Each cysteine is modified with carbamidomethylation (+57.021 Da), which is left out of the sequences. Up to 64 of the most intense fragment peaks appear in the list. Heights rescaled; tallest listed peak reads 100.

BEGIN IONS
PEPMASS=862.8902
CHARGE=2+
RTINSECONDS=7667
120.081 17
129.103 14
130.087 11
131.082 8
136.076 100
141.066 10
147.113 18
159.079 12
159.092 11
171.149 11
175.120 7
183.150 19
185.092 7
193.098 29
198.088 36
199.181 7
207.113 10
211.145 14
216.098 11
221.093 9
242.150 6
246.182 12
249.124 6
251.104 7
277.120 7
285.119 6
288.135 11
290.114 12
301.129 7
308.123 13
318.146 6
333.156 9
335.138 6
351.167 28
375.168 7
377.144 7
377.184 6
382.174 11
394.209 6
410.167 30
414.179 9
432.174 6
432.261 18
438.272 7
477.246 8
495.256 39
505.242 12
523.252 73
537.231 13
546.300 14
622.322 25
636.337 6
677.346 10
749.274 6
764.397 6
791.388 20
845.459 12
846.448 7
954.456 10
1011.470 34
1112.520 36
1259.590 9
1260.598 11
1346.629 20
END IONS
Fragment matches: y(1) +K 147.113 | y(2) +V 246.182 | y(3) +W 432.261 | y(4) +N 546.300 | y(5) +M 677.346 | y(6) +N 791.388 | y(7) +Y 954.456 | y(8) +G 1011.470 | y(9) +T 1112.520 | y(10) +F 1259.590 | y(11) +S 1346.629 | b(2) +AS 159.079 | b(3) +G 216.098 | y(1)-H2O 129.103 | y(1)-NH3 130.087 | b(2)-H2O 141.066 | b(3)-H2O 198.088 | a(2) 131.082 | int GY-CO 193.098 | int GY 221.093 | int FT 249.124 | int YS 251.104 | int SGY-H2O 290.114 | int NW 301.129 | int SGY 308.123 | int GYN 335.138 | int MNW 432.174 | imm F 120.081 | imm Y 136.076 | imm W 159.092 | y(10) M+1 1260.598
ID: ASGYSFTGYNMNWVK (confidence 0.99)
Theoretical neutral mass: 1723.7664 Da | Precursor error: -0.3 ppm | Intensity explained: 55% | Cleavages seen: 13 of 14 | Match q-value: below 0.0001 | Precursor neutral mass: 1723.766 Da

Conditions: The peptides result from digestion with trypsin. Mass spectrometer Q Exactive HF, fragmentation HCD.